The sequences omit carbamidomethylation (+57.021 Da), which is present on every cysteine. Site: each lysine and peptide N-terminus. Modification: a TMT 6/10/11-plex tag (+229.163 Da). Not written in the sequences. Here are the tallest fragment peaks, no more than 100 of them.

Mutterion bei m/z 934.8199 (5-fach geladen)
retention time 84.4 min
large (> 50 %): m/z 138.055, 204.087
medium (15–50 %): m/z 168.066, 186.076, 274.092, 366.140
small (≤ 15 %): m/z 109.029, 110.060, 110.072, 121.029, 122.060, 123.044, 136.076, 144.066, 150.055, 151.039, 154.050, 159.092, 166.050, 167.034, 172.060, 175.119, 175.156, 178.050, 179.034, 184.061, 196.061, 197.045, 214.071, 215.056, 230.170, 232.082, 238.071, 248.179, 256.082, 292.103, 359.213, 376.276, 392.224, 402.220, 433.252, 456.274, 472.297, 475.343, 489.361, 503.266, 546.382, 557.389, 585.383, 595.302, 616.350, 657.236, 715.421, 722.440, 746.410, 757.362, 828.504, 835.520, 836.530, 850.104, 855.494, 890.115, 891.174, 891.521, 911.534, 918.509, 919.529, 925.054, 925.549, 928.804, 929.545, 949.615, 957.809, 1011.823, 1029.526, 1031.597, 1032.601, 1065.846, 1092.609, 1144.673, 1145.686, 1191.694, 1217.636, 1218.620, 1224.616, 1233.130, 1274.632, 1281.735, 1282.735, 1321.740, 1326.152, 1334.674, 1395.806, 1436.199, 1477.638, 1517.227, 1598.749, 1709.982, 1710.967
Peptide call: SADLVLTYVGPQHVGNYSCR, glycosylated (about 2205 Da of glycan, composition uncertain)
Match probability: 0.90
Observed mass: 4669.063 Da
What each peak is: 110.07: H immonium, 136.08: Y immonium, 138.06: ox HexNAc fragment, 144.07: ox HexNAc fragment, 168.07: ox HexNAc-2H2O, 175.12: y1, 186.08: ox HexNAc-H2O, 204.09: ox HexNAc, 230.17: whole tag, 274.09: ox NeuAc-H2O, 292.10: ox NeuAc, 366.14: ox HexHexNAc, 503.27: b3, 616.35: b4, 657.24: ox HexHexNAcNeuAc, 715.42: b5, 828.50: b6, 890.12: Y1^3, 911.53: b7-18, 929.55: b7, 957.81: Y2^3, 1011.82: Y3^3, 1065.85: Y4^3, 1092.61: b8, 1191.69: b9, 1233.13: Y0^2, 1334.67: Y1^2, 1436.20: Y2^2, 1517.23: Y3^2

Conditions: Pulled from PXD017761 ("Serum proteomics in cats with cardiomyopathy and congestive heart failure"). Species: Felis catus. Sample conditions: material: serum. Digestion was done with trypsin. Mass spectrometer: Q Exactive.